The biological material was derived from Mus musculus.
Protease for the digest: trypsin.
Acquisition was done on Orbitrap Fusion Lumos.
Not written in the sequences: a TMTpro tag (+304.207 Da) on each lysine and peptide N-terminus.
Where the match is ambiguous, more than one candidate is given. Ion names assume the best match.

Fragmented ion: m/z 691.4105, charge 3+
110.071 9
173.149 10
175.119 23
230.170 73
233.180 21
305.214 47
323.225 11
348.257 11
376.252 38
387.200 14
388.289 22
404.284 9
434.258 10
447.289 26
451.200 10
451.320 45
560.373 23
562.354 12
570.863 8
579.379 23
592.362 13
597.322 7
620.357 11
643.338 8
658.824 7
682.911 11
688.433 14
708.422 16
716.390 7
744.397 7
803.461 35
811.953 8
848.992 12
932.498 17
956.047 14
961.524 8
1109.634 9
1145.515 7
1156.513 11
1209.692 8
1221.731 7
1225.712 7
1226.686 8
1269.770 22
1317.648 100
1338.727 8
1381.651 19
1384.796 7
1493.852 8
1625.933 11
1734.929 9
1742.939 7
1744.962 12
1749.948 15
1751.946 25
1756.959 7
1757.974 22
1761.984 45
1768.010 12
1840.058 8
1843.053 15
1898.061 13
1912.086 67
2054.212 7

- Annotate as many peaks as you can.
  y1 451.320
y2 579.379
y3 708.422
y4++ 570.863
y5 1269.770
y6 1384.796
y8 1625.933
y9++ 848.992
b1 376.252
b2 447.289
b3 560.373
b4 688.433
b5 803.461
b6 932.498
b7++ 682.911
b8 1493.852
y2-NH3 562.354
a1 348.257
cleaved tag 305.214

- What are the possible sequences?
  AALQDEKEQK - almost certain, 99%